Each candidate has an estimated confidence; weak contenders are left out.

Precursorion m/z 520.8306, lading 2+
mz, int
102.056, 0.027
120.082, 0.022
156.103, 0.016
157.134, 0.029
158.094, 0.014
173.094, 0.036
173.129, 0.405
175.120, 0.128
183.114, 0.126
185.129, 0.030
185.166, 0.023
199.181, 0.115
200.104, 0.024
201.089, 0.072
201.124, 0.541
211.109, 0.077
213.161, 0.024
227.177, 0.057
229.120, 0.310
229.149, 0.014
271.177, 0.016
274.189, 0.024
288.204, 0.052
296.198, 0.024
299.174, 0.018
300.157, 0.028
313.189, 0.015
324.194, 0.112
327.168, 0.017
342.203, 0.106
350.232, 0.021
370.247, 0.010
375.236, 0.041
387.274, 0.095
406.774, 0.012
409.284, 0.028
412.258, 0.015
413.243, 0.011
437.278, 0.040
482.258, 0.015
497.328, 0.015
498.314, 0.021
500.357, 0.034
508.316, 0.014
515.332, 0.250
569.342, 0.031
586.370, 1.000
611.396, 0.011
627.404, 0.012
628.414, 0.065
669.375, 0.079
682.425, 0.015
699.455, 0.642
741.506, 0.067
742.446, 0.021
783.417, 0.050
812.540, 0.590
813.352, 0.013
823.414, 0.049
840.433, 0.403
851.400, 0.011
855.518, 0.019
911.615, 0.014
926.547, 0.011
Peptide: EVLLAQVLR
Probability: 0.99
Cleavages seen: 8 of 8
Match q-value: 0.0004
Protein match: Large ribosomal subunit protein uL10 (rplJ, A0A8S0WWA0)
Residues: 131-139
Observed mass: 1039.647 Da
Identified fragments:
a1 102.056
internal-LA-CO 157.134
y1-NH3 158.094
y1 175.120
internal-LA 185.129
internal-VL-CO 185.166
internal-LL-CO 199.181
internal-AQ 200.104
a2 201.124
b2-H2O 211.109
internal-VL 213.161
internal-LL 227.177
b2 229.120
y2-NH3 271.177
y2 288.204
internal-AQV 299.174
internal-LAQ 313.189
b3-H2O 324.194
b3 342.203
y6(2+) 350.232
y3-NH3 370.247
y3 387.274
y7(2+) 406.774
internal-LAQV 412.258
b4-H2O 437.278
b5-H2O 508.316
y4 515.332
y5-NH3 569.342
y5 586.370
y6-NH3 682.425
y6 699.455
y7 812.540
y8 911.615
Further peaks fit a co-eluting peptide: AEVLQILVR (2+), giving b2 201.089, y2 274.189, b3 300.157, b4 413.243, y4 500.357, y5 628.414, y6 741.506

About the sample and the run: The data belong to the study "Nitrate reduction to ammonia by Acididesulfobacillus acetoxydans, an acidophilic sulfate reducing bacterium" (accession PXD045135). Sample organism: Acididesulfobacillus acetoxydans. Experimental condition: strain: DSM 29876; material: cells; medium: anoxic basal medium with glycerol and yeast extract; time: mid-exponential phase; treatment: nitrate as electron acceptor (20 mM nitrate). Digestion of the proteins employed trypsin. MS/MS on Orbitrap Exploris 480, fragmentation by HCD.